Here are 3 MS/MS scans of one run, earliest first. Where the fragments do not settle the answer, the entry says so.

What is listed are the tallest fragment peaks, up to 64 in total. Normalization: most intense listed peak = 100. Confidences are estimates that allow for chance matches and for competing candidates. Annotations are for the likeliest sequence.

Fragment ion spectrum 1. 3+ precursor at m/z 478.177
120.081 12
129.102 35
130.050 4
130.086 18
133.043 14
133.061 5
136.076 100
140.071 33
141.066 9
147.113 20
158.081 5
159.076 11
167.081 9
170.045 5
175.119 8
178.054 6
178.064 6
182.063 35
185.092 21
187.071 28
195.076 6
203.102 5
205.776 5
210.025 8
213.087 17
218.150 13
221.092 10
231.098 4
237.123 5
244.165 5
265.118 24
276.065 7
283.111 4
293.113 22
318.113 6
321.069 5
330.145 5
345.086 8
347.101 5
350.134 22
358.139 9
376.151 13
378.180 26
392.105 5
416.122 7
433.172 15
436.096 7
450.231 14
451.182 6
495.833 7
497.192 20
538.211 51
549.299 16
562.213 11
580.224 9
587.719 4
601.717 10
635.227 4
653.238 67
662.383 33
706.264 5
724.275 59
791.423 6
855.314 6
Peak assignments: no ion series assigned
Assignment: no peptide assigned

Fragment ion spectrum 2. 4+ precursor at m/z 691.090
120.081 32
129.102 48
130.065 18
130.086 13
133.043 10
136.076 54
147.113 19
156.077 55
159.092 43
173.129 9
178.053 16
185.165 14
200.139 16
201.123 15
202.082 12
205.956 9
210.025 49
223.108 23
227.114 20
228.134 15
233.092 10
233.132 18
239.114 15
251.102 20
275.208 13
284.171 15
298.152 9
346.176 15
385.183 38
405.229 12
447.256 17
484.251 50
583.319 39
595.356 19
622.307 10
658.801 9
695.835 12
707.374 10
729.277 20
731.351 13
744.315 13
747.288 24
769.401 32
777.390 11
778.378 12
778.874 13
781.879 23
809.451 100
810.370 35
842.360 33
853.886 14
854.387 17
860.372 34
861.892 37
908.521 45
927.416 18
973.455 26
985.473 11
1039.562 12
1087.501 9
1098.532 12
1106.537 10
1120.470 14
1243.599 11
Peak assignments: 147.113 -> y1 +K | 275.208 -> y2 +K | 1106.537 -> y9 | 1243.599 -> y10 +H | 622.307 -> y10^2 | 695.835 -> y11^2 +F | 731.351 -> y12^2 +A | 781.879 -> y13^2 +T | 861.892 -> y14^2 +C[Carbamidomethyl] | 927.416 -> y15^2 +M | 595.356 -> b5 | 809.451 -> b7 +VD | 405.229 -> b7^2 | 908.521 -> b8 +V | 1039.562 -> b9 +M | 129.102 -> y1-H2O | 130.086 -> y1-NH3 | 185.165 -> a2 | 120.081 -> imm F | 133.043 -> imm C(cam)
Assignment: LVRPEVDVMC[Carbamidomethyl]TAFHDN[Ammonia-loss]EETFLKK
Conf.: 65%
Not ruled out: nothing close

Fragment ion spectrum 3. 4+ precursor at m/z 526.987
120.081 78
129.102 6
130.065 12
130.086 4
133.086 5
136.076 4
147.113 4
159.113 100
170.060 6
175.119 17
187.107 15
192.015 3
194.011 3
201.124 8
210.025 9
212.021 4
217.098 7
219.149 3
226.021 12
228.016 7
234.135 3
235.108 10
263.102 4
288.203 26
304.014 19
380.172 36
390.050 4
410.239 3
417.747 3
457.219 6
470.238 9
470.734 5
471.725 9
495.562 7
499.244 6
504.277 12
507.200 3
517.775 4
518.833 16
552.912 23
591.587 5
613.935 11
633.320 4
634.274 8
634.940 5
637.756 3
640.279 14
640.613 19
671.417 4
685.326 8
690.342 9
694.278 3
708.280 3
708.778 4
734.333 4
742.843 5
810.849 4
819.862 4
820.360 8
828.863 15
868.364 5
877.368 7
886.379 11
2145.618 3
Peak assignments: 175.119 -> y1 +R | 288.203 -> y2 +L | 504.277 -> y4 +SE | 633.320 -> y5 +E | 690.342 -> y6 +G | 742.843 -> y13^2 | 828.863 -> y15^2 +GD | 886.379 -> y16^2 +D | 187.107 -> b2 +SV | 734.333 -> y13-NH3^2 | 819.862 -> y15-H2O^2 | 877.368 -> y16-H2O^2 | 159.113 -> a2 | 235.108 -> internal-FD-CO | 263.102 -> internal-FD | 120.081 -> imm F | 820.360 -> y15-H2O^2 13C
Assignment: SVFDGDDLMVQGLGESELR with a calcium ion in place of two protons (+37.947 Da) (unlocalised)
Conf.: 90%
Not ruled out: nothing close

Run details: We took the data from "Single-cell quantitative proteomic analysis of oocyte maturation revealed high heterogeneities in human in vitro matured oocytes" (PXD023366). This sample is of Homo sapiens origin. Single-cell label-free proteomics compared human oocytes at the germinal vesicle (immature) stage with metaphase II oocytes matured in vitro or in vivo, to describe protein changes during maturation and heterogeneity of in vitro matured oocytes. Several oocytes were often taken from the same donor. Single oocytes lysed in RapiGest, reduced with DTT, alkylated with iodoacetamide, digested with trypsin, desalted on StageTips; label-free LC-MS/MS on a Q Exactive HF. Experimental condition: material: oocyte (single cell); time: metaphase II; treatment: in vivo maturation. The proteins had been digested by trypsin. Instrument: Q Exactive HF, HCD.